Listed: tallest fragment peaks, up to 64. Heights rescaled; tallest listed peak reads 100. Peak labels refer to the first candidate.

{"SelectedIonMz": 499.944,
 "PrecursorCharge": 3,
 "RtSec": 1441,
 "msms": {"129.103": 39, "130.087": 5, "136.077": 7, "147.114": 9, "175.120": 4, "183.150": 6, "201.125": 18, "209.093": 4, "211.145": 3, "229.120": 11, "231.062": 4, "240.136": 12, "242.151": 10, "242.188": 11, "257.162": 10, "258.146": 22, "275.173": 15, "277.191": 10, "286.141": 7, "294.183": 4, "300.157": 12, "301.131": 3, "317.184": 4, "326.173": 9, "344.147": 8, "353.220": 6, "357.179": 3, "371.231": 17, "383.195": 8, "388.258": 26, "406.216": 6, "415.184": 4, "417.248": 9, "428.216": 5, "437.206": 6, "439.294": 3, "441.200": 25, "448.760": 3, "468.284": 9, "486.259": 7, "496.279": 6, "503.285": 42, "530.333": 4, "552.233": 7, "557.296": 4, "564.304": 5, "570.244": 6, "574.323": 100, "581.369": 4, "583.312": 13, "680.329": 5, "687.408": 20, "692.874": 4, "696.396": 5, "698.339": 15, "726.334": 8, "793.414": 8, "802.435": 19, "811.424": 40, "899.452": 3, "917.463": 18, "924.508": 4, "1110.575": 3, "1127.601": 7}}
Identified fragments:
- y5, 574.323
- y4, 503.285
- b7, 811.424
- y1-H2O, 129.103
- y3, 388.258
- int PLDD, 441.200
- y2-NH3, 258.146
- y6, 687.408
- y7, 802.435
- int LD-CO, 201.125
- y8, 917.463
- b3, 371.231
- y2, 275.173
- int DLA, 300.157
- int LD, 229.120
- b2, 242.188
- y2-H2O, 257.162
- int LQ, 242.151
- b4, 468.284
- int PLD, 326.173
- y1, 147.114
- int LDD, 344.147
- b7-H2O, 793.414
- y10, 1127.601
- y4-NH3, 486.259
- b3-H2O, 353.220
- b7^2+, 406.216
- int PL-CO, 183.150
- b6, 696.396
- y10^2+, 564.304
- int ADLQ, 428.216
- y1-NH3, 130.087
- int DDLA, 415.184
- int DD, 231.062
- y5-NH3, 557.296
- y12^2+, 692.874
- b5, 581.369
- b8, 924.508
- b10, 1110.575
- int PL, 211.145
- int DLQ, 357.179
- y8-H2O, 899.452
Proposed peptides: {"IKEPLDDLADLQK": "99%"}
Explained intensity: 80%
Neutral mass: 1496.810 Da
Order taken from the database: none

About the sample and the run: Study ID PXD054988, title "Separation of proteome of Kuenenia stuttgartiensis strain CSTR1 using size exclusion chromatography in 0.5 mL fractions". The sample analysed here came from Candidatus Kuenenia stuttgartensis. Conditions of this sample: run type: fraction series; strain: CSTR1; material: cell extract; extract: size exclusion fraction F3 (0.5 mL); fraction: F3. Protein cleavage by trypsin. Fragmentation was carried out by HCD, with Orbitrap Fusion as the instrument.